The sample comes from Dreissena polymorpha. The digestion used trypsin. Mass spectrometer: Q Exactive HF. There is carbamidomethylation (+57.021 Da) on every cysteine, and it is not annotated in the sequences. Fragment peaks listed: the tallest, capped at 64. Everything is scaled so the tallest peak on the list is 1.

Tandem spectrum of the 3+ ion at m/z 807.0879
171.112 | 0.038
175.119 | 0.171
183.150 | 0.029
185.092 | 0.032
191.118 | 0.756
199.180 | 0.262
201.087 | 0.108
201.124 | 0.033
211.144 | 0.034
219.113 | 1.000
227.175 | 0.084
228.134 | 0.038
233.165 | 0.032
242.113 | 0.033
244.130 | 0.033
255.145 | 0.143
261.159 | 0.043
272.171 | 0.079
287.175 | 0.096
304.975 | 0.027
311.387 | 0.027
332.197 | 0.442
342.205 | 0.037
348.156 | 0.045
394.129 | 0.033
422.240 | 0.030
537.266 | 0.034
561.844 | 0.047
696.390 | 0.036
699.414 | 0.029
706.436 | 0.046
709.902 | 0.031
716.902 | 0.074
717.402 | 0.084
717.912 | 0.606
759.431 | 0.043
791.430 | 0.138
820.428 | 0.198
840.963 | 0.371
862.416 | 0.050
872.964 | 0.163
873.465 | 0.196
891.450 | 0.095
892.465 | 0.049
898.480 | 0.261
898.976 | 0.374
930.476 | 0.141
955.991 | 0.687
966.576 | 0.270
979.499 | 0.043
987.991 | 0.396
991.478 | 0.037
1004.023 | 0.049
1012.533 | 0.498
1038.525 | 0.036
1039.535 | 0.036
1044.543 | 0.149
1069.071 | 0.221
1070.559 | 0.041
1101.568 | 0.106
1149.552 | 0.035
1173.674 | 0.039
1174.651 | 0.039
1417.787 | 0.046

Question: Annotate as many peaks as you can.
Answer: 175.119: y1; 272.171: y2; 699.414: y7; 966.576: y10; 561.844: y11²⁺; 717.912: y14²⁺; 791.430: y15²⁺; 872.964: y16²⁺; 930.476: y17²⁺; 987.991: y18²⁺; 1044.543: y19²⁺; 219.113: b2; 332.197: b3; 255.145: y2-NH3; 228.134: y4-NH3²⁺; 1417.787: y14-NH3; 759.431: y15-CH4SO²⁺; 840.963: y16-CH4SO²⁺; 898.480: y17-CH4SO²⁺; 955.991: y18-CH4SO²⁺; 1012.533: y19-CH4SO²⁺; 191.118: a2; 171.112: internal GL; 183.150: internal LP-CO; 199.180: internal LI-CO; 201.124: internal SL; 211.144: internal LP; 227.175: internal LI; 233.165: internal FL-CO; 261.159: internal FL; 342.205: internal LID; 873.465: y16²⁺+i; 898.976: y17-CH4SO²⁺+i

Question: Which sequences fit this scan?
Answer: AFLIDDYM[Oxidation]PNTRPGLGIGSLPR
Posterior probability: 99%

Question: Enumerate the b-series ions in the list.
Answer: b2 and b3.

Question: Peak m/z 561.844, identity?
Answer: m/z 561.844 is y11²⁺: the last 11 residues (RPGLGIGSLPR), charge 2+.

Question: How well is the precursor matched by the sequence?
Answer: Error in ppm: +2.2 (calculated m/z 807.0861).